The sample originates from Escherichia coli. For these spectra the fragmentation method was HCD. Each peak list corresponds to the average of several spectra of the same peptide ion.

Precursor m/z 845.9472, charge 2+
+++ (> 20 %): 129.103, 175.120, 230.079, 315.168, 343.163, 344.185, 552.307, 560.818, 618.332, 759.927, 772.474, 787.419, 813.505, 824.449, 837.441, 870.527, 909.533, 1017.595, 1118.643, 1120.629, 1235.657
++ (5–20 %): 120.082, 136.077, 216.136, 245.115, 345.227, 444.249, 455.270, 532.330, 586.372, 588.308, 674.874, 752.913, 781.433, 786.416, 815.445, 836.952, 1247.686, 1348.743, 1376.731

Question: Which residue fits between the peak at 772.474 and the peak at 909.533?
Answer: Subtraction gives 137.059, which matches the residue mass of histidine (H) (137.059).

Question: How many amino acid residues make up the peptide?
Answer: The peptide has 15 residues.

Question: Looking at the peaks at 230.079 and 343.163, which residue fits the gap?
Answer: The gap is 113.084, which matches leucine or isoleucine (L/I), residue mass 113.084.

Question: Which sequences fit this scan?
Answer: [Carbamyl]-EGLIDPNHSVQIGIR 99%

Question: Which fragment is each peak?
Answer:
mz,ion
175.12,y1
230.08,b2
315.17,a3
343.16,b3
345.23,y3
455.27,y8++
552.31,y10-NH3++
560.82,y10++
586.37,y5
618.33,y11++
674.87,y12++
759.93,y14++
772.47,y7
836.95,prec-H2O++
837.44,prec-NH3++
909.53,y8
1120.63,y10
1235.66,y11
1348.74,y12

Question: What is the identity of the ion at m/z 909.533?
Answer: You are looking at y8 at m/z 909.533, which corresponds to the last 8 residues (HSVQIGIR), charge 1+.

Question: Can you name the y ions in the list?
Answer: y1, y3, y5, y7, y8, y10, y11, y12 and y14.